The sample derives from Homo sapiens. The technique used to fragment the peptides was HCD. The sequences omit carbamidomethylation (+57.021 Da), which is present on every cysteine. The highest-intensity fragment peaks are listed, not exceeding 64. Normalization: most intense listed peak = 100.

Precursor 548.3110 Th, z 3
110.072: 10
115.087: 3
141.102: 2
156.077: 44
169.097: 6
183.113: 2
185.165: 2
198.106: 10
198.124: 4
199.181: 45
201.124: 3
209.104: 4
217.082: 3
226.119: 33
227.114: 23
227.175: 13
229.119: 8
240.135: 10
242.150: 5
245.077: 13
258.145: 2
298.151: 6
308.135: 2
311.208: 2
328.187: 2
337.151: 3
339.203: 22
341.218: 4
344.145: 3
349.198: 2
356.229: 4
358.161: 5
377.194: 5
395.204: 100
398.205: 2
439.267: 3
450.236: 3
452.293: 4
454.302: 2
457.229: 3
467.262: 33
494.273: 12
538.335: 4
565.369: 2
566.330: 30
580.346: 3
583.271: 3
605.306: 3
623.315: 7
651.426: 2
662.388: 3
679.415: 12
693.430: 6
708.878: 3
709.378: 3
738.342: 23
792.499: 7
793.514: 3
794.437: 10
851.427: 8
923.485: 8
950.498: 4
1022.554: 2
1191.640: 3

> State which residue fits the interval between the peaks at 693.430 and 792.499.
Spacing 99.069 -> valine (V), residue mass 99.068.

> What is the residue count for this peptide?
Number of residues: 15.

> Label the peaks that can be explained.
  156.077 y1
  227.114 y2
  298.151 y3
  395.204 y4
  198.106 y4²⁺
  494.273 y5
  623.315 y6
  738.342 y7
  851.427 y8
  950.498 y9
  1191.640 y11
  708.878 y13²⁺
  227.175 b2
  565.369 b5
  693.430 b6
  792.499 b7
  209.104 y2-H2O
  377.194 y4-H2O
  605.306 y6-H2O
  199.181 a2
  141.102 internal PA-CO
  169.097 internal PA
  198.124 internal PQ-CO
  201.124 internal LD-CO
  217.082 internal DE-CO
  226.119 internal PQ
  229.119 internal LD
  240.135 internal PAA
  242.150 internal QL
  245.077 internal DE
  328.187 internal VLD
  339.203 internal IPQ
  341.218 internal LQV
  344.145 internal DEV
  358.161 internal LDE
  454.302 internal LQVL
  457.229 internal VLDE
  467.262 internal PQLQ
  566.330 internal PQLQV
  679.415 internal PQLQVL
  110.072 immonium H
  709.378 y13²⁺ 13C

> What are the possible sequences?
LIPQLQVLDEVPAAH
Probability: 99%